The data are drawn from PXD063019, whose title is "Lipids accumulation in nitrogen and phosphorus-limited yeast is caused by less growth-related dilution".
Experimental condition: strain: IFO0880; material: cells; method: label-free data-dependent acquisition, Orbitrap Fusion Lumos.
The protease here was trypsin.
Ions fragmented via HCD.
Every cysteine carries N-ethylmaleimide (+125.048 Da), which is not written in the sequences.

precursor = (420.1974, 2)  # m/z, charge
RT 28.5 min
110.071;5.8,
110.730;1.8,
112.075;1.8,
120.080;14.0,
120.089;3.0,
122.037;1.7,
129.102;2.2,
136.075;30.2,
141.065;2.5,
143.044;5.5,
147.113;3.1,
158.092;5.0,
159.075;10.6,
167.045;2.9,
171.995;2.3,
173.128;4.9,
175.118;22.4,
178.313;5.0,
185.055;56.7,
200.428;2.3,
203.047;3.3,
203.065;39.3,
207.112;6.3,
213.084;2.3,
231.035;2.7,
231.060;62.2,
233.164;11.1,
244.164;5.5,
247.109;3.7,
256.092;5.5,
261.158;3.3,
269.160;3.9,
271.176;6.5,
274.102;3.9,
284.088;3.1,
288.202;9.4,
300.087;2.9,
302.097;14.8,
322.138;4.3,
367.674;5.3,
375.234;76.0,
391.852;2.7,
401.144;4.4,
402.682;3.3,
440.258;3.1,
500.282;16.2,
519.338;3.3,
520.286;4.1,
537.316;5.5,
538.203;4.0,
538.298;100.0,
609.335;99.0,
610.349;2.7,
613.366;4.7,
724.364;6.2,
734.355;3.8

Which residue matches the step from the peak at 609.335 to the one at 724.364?
The match is aspartate (D): gap 115.029, residue mass 115.027.

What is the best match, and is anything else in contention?
DDAYSLR
ID confidence: 99%

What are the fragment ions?
538.30 -> y4, 609.34 -> y5, 375.23 -> y3, 231.06 -> b2, 203.07 -> a2, 136.08 -> Y immonium, 175.12 -> y1, 302.10 -> b3, 288.20 -> y2, 271.18 -> y2-NH3, 724.36 -> y6, 158.09 -> y1-NH3, 322.14 -> int. AYS, 520.29 -> y4-H2O, 274.10 -> a3, 284.09 -> b3-H2O

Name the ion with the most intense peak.
The peak at m/z 538.298 is the ion y4, which here means the last 4 residues (YSLR), charge 1+.

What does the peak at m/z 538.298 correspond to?
At m/z 538.298 the ion is y4, which denotes the last 4 residues (YSLR), charge 1+.